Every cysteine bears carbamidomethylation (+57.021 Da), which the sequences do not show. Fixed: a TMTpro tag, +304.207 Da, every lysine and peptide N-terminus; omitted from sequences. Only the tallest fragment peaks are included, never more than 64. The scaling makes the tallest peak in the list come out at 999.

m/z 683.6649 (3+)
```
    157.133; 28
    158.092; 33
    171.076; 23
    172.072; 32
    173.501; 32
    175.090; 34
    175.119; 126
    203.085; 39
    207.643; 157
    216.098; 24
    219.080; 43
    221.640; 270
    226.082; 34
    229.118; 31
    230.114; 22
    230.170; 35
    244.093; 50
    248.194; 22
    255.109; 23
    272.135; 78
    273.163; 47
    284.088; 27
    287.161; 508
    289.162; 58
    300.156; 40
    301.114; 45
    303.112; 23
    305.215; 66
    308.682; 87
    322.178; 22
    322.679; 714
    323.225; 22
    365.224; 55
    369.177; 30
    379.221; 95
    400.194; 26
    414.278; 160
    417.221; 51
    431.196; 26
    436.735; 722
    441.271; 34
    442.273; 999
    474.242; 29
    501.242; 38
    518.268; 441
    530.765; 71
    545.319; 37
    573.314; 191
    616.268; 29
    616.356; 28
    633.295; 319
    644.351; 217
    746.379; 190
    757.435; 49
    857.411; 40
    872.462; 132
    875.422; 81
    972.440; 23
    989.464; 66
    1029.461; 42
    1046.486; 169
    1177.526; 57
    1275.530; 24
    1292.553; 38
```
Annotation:
* 175.119 = y1 +R
* 289.162 = y2 +N
* 417.221 = y3 +Q
* 518.268 = y4 +T
* 633.295 = y5 +D
* 746.379 = y6 +I
* 875.422 = y7 +E
* 989.464 = y8 +N
* 1046.486 = y9 +G
* 1177.526 = y10 +M
* 1292.553 = y11 +D
* 442.273 = b1 +H
* 221.640 = b1(2+)
* 573.314 = b2 +M
* 287.161 = b2(2+)
* 644.351 = b3 +A
* 322.679 = b3(2+)
* 757.435 = b4 +L
* 379.221 = b4(2+)
* 872.462 = b5 +D
* 436.735 = b5(2+)
* 530.765 = b7(2+) +MG
* 158.092 = y1-17
* 272.135 = y2-17
* 400.194 = y3-17
* 501.242 = y4-17
* 616.268 = y5-17
* 857.411 = y7-18
* 972.440 = y8-17
* 1029.461 = y9-17
* 1275.530 = y11-17
* 414.278 = a1
* 545.319 = a2
* 616.356 = a3
* 172.072 = internal-GN
* 175.090 = internal-MA-28
* 203.085 = internal-MA
* 216.098 = internal-NE-28
* 226.082 = internal-NE-18
* 229.118 = internal-LD
* 230.114 = internal-TQ
* 244.093 = internal-NE
* 300.156 = internal-ALD
* 301.114 = internal-GNE
* 303.112 = internal-MGN
* 431.196 = internal-MALD
* 305.215 = intact tag
Match: HMALDMGNEIDTQNR [almost certain]
Formula: C77[13C]7H138N24[15N]2O29S2; Monoisotopic mass: 2047.9740 Da; Species: Rattus norvegicus; Precursor neutral mass: 2047.973 Da; Residues the ladder does not order: none

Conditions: The biological source of the sample is Rattus norvegicus. Recorded for this sample: material: whole brain. Enzyme: trypsin. Fragmentation was carried out by HCD, with Orbitrap Fusion as the instrument.